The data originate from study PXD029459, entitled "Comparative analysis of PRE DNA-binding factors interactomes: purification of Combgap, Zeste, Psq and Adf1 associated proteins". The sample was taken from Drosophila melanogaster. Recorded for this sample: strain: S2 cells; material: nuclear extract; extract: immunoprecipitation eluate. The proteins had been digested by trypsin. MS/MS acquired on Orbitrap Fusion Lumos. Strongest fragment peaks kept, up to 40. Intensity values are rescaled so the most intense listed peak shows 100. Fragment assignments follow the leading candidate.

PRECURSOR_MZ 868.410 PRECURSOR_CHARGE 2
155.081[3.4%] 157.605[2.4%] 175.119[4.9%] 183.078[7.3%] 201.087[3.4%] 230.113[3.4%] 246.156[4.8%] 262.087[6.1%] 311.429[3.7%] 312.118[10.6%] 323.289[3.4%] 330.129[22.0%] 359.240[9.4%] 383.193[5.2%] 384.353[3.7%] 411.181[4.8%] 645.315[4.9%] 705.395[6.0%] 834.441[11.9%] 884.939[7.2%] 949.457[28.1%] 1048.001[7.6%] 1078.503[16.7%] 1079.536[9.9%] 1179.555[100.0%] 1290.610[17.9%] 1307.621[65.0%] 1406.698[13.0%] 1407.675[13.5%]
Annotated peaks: y1 at 175.12, b2-H2O at 183.08, b2 at 201.09, internal-QT at 230.11, y2 at 246.16, b3-H2O at 312.12, b3 at 330.13, y3 at 359.24, b4-H2O at 411.18, y11-H2O²⁺ at 645.32, y6 at 705.40, y7 at 834.44, y8 at 949.46, y9 at 1078.50, y10 at 1179.56, y11-NH3 at 1290.61, y11 at 1307.62, y12 at 1406.70
Proposed sequence: EAEVQTEDEQAFLAR
ID confidence: confident
Bonds covered: 11 of 14; Organism: Drosophila melanogaster; Order not shown by the fragments: E1-A2, Q10-F12